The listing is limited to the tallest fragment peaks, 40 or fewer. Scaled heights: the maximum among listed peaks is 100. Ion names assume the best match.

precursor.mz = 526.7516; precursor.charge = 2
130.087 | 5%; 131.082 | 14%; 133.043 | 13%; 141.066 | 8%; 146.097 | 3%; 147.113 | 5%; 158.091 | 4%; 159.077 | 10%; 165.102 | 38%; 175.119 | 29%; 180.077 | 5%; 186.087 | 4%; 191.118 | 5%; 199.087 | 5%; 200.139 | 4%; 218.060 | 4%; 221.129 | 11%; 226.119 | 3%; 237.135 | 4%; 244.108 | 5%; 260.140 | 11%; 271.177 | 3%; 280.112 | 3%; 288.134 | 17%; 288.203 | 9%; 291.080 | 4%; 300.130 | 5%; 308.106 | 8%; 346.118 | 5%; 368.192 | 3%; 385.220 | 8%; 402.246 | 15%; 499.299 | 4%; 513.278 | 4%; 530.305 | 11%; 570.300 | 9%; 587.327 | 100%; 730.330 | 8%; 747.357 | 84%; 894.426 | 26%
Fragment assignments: 587.33 (y5); 747.36 (y6); 175.12 (y1); 894.43 (y7); 288.13 (b3-H2O); 402.25 (y3); 131.08 (a2); 133.04 (imm C(cam)); 530.31 (y4); 159.08 (b2); 288.20 (y2); 570.30 (y5-NH3); 385.22 (y3-NH3); 730.33 (y6-NH3); 308.11 (int. FC[Carbamidomethyl]); 141.07 (b2-H2O); 300.13 (int. GQN); 346.12 (int. C[Carbamidomethyl]GQ); 218.06 (int. C[Carbamidomethyl]G); 158.09 (y1-NH3); 513.28 (y4-NH3); 186.09 (int. GQ); 280.11 (int. FC[Carbamidomethyl]-CO); 271.18 (y2-NH3)
Proposed sequence: GTFC[Carbamidomethyl]GQNLR (prob. 99%)
PTMs: carbamidomethylation on C4
Molecular formula: C43H69N15O14S
Precursor error: +1.6 ppm
Matched intensity: 78%
Protein match: Chitinase-3-like protein 1 (CHI3L1, A0A3Q2LG11)
Position in protein: 365-373
Order taken from the database: G1-T2

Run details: The sample was obtained from Equus caballus. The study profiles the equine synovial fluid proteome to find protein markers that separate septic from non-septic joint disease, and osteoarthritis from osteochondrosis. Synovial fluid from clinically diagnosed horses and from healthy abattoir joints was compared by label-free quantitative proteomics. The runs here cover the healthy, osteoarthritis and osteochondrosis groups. Recorded for this sample: material: synovial fluid; health: osteochondrosis; extract: ProteoMiner low-abundance protein enrichment, on-bead tryptic digest. Enzymatic digestion was performed using trypsin. Analysis was carried out on Q Exactive.